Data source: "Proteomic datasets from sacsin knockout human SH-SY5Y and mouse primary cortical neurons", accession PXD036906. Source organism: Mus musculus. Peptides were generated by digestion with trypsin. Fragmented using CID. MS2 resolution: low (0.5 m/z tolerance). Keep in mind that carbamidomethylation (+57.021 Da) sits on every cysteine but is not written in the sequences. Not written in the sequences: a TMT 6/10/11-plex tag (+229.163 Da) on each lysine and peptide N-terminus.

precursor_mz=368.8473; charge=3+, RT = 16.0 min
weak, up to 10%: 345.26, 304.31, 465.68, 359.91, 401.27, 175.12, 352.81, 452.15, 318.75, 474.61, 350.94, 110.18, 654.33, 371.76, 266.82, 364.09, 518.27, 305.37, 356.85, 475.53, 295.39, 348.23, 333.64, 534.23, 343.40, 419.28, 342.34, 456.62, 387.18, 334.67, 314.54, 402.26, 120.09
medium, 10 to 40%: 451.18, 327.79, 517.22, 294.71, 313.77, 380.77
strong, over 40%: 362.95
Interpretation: DGDHFER (near certain, 99%)
Mods: only the fixed ones | Matched intensity: 80% | Protein: Contactin-4 (Cntn4, Q69Z26) | Taxon: Mus musculus
Marked peaks:
y1 175.12
y2 304.31
y3 451.18
y4++ 294.71
y6++ 380.77
b1 345.26
b3 517.22
b4 654.33
b4++ 327.79
b5++ 401.27
b6++ 465.68
y6-H2O++ 371.76
b4-H2O++ 318.75
precursor-H2O+++ 362.95
Imm-H 110.18
Imm-F 120.09
y3 M+1 452.15
b3 M+1 518.27